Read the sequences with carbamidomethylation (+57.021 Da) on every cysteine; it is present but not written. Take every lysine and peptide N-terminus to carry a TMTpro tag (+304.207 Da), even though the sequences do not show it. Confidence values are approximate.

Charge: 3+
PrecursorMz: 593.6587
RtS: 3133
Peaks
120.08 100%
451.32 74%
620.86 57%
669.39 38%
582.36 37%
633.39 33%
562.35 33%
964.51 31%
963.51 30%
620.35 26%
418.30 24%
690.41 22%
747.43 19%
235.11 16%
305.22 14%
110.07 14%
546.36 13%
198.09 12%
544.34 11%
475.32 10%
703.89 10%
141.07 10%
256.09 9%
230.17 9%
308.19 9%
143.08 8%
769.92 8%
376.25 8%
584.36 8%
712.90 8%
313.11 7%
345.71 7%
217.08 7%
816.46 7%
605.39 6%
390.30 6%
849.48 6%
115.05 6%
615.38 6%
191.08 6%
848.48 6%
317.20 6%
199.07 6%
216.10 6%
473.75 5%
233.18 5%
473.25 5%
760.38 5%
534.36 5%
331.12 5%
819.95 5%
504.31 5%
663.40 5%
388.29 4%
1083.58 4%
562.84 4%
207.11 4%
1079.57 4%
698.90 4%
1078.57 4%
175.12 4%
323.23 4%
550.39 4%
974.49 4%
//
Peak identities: 451.32 is y1+ +K; 582.36 is y2+ +M; 669.39 is y3+ +S; 816.46 is y4+ +F; 418.30 is b1+ +L; 475.32 is b2+ +G; 562.35 is b3+ +S; 633.39 is b4+ +A; 690.41 is b5+ +G; 747.43 is b6+ +G; 848.48 is b7+ +T; 963.51 is b8+ +D; 544.34 is b3-H2O+; 615.38 is b4-H2O+; 390.30 is a1+; 534.36 is a3+; 605.39 is a4+; 115.05 is int(GG); 198.09 is int(GSA-H2O); 199.07 is int(TD-H2O); 207.11 is int(FS-CO); 216.10 is int(GSA); 217.08 is int(TD); 235.11 is int(FS); 331.12 is int(GGTD); 120.08 is imm. F; 305.22 is whole tag; 849.48 is b7+ iso1; 964.51 is b8+ iso1
Leading candidate: LGSAGGTDFSMK
Conf.: 0.99
Not ruled out: nothing close
Calculated monoisotopic mass: 1777.9530 Da
Precursor mass error: +0.7 ppm
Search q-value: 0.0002
Taxon: Homo sapiens
Measured neutral mass: 1777.954 Da
Order not shown by the fragments: none

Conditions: Species sampled: Homo sapiens. Recorded for this sample: material: cells. The peptides come from proteins digested with trypsin. Peptides were fragmented with HCD.